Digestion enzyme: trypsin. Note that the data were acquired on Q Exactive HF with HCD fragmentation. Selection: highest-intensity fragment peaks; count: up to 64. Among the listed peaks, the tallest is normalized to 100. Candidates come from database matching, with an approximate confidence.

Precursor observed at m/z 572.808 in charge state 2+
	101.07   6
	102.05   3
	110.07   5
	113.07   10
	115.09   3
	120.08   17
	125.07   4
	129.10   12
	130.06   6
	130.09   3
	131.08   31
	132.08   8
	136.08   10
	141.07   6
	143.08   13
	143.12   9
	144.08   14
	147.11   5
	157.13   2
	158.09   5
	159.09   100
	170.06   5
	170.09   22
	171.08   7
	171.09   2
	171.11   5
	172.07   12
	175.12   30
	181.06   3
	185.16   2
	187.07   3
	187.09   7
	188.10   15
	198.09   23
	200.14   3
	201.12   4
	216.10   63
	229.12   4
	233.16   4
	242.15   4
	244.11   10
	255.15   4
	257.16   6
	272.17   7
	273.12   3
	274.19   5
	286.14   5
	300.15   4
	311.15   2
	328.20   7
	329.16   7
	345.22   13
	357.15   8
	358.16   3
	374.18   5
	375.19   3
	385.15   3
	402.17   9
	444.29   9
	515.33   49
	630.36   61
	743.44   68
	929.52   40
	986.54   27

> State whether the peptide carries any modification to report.
Yes, as follows: carbamidomethylation on the N-terminus.

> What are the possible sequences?
* [+57.0215]-TGWLDAVAVR [strong]

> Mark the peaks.
131.08 is a(1) | 143.12 is int(AV-CO) | 158.09 is y(1)-NH3 | 159.09 is immonium W | 171.11 is int(AV) | 175.12 is y(1) | 187.07 is int(DA) | 188.10 is a(2) | 198.09 is b(2)-H2O | 201.12 is int(LD-CO) | 216.10 is b(2) | 229.12 is int(LD) | 242.15 is int(AVA) | 244.11 is int(GW) | 257.16 is y(2)-NH3 | 274.19 is y(2) | 286.14 is int(DAV) | 328.20 is y(3)-NH3 | 345.22 is y(3) | 374.18 is a(3) | 402.17 is b(3) | 444.29 is y(4) | 515.33 is y(5) | 630.36 is y(6) | 743.44 is y(7) | 929.52 is y(8) | 986.54 is y(9)

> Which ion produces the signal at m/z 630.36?
m/z 630.36 is due to y(6), that is, the last 6 residues (DAVAVR), charge 1+.

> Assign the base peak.
The peak at m/z 159.09 comes from immonium W, that is, the immonium ion of tryptophan.